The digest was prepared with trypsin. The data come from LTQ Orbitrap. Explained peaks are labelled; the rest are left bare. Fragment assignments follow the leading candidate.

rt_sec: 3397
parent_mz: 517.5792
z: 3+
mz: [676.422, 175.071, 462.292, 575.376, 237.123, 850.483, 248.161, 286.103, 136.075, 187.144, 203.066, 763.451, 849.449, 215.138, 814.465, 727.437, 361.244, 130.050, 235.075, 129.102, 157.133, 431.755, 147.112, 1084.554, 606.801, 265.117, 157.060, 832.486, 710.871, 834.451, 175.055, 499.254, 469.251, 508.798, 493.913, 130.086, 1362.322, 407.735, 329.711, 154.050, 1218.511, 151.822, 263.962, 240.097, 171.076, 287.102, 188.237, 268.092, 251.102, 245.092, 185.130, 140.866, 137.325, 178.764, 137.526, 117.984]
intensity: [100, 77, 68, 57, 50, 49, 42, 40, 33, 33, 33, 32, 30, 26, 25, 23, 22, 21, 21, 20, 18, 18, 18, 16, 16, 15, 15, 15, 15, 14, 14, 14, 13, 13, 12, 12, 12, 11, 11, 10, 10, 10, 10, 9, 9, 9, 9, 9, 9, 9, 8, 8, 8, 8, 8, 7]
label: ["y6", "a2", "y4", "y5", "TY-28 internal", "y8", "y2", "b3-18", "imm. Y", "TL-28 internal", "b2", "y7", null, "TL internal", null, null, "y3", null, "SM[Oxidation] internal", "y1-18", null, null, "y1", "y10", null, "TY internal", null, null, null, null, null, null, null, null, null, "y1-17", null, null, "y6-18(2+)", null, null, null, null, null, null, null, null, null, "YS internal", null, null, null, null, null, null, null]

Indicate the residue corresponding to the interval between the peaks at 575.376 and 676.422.
Subtraction gives 101.046, which matches the residue mass of threonine (T) (101.048).

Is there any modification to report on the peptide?
Yes. On the peptide: oxidation on M6.

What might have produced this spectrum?
DSTYSM[Oxidation]SSTLTLTK (prob. 99%)

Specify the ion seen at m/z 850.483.
The ion at m/z 850.483 is y8, corresponding to the last 8 residues (SSTLTLTK), charge 1+.

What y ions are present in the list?
y1, y2, y3, y4, y5, y6, y7, y8 and y10.

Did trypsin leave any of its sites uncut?
No missed sites.